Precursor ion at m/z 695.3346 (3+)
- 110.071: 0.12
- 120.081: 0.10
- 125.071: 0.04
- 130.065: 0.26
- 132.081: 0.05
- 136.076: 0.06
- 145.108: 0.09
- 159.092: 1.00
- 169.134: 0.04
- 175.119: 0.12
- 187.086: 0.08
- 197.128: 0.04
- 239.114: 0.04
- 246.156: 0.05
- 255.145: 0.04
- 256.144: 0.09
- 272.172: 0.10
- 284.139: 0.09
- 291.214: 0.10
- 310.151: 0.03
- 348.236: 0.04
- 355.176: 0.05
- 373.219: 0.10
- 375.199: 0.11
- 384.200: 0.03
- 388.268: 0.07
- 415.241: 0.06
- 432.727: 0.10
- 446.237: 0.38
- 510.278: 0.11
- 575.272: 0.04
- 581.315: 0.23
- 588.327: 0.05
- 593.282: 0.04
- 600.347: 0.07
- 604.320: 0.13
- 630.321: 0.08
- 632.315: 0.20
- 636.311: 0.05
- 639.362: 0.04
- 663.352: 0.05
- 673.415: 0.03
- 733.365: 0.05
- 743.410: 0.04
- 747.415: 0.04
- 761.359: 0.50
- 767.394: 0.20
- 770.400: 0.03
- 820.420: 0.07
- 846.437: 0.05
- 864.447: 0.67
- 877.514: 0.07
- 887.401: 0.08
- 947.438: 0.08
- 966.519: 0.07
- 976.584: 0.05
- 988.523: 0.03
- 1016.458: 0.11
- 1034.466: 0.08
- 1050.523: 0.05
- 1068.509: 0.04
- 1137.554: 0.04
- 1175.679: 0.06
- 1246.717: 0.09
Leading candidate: [iTRAQ4plex]-TEAWEWSWPWAHTPR (prob. 99%)
PTMs: an iTRAQ 4-plex tag on the N-terminus
Chemical formula: C97[13C]3H130N25[15N]O24
Monoisotopic mass: 2082.9822 Da
Explained intensity: 71%
Protein match: ATP-binding cassette sub-family A member 2 (Abca2, A2AJ26)
Position in protein: 941-955
Protein's organism: Mus musculus
Precursor neutral mass: 2082.982 Da
Residues the ladder does not order: none
Annotation: immonium H at 110.07, intact tag at 145.11, immonium W at 159.09, y1 at 175.12, internal HT at 239.11, b1 at 246.16, y2-NH3 at 255.15, internal WP-CO at 256.14, y2 at 272.17, internal WP at 284.14, internal AHT at 310.15, internal PWA at 355.18, y3 at 373.22, b2 at 375.20, y6 2+ at 384.20, y7 2+ at 432.73, b3 at 446.24, y4 at 510.28, y5 at 581.32, internal PWAHT at 593.28, a4 at 604.32, b4 at 632.32, a5 at 733.37, b5 at 761.36, y6 at 767.39, y7-H2O at 846.44, y7 at 864.45, b6 at 947.44, b7-H2O at 1016.46, b7 at 1034.47, y8 at 1050.52, y9 at 1137.55

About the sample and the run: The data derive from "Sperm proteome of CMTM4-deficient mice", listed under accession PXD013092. Sample from Mus musculus. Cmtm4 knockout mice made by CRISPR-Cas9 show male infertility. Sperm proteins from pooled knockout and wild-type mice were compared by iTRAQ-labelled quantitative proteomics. Recorded for this sample: material: sperm; itraq mix: Cmtm4 knockout and wild type. Protein digestion was performed with trypsin. The mass spectrometer used for acquisition was Q Exactive.